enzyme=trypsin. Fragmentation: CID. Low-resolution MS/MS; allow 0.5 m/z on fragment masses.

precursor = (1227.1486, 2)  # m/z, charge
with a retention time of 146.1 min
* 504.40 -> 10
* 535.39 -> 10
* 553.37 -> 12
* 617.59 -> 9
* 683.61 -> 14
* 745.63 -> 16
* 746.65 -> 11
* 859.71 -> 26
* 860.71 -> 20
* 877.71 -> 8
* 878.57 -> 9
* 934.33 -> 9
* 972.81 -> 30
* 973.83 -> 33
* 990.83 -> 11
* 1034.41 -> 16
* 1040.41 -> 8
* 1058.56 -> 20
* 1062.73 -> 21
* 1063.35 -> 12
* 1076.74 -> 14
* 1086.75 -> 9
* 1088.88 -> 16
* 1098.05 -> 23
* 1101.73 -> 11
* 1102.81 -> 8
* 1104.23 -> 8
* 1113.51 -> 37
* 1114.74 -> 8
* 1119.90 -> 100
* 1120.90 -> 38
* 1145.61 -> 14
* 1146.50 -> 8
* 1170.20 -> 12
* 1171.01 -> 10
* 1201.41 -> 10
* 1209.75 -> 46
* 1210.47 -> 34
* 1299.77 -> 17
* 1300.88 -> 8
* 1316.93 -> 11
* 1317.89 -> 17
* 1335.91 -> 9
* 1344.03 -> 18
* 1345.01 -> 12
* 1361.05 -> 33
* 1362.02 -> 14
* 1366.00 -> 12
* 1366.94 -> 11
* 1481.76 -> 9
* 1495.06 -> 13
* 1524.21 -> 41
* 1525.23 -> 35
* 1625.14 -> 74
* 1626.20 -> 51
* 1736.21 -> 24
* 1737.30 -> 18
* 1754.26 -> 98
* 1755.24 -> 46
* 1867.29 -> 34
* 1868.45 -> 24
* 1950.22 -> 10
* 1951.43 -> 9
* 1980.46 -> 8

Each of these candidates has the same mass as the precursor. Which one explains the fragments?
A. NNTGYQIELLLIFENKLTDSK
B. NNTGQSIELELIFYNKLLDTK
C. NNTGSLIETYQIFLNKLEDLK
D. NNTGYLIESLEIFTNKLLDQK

Answer: C

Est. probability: 99%
Annotation: 504.40 = y4 | 617.59 = y5 | 683.61 = b7-17 | 745.63 = y6 | 859.71 = y7 | 877.71 = y14^2+ | 934.33 = y15^2+ | 972.81 = y8 | 990.83 = y16^2+ | 1034.41 = y17^2+ | 1040.41 = b18^2+ | 1062.73 = y18^2+ | 1076.74 = b10-17 | 1104.23 = y19-18^2+ | 1113.51 = y19^2+ | 1119.90 = y9 | 1120.90 = y9 isotope | 1316.93 = b12-18 | 1317.89 = b12-17 | 1344.03 = y11-17 | 1345.01 = y11-17 isotope | 1361.05 = y11 | 1362.02 = y11 isotope | 1524.21 = y12 | 1525.23 = y12 isotope | 1625.14 = y13 | 1626.20 = y13 isotope | 1736.21 = y14-18 | 1737.30 = y14-18 isotope | 1754.26 = y14 | 1755.24 = y14 isotope | 1867.29 = y15 | 1868.45 = y15 isotope | 1950.22 = b17 | 1980.46 = y16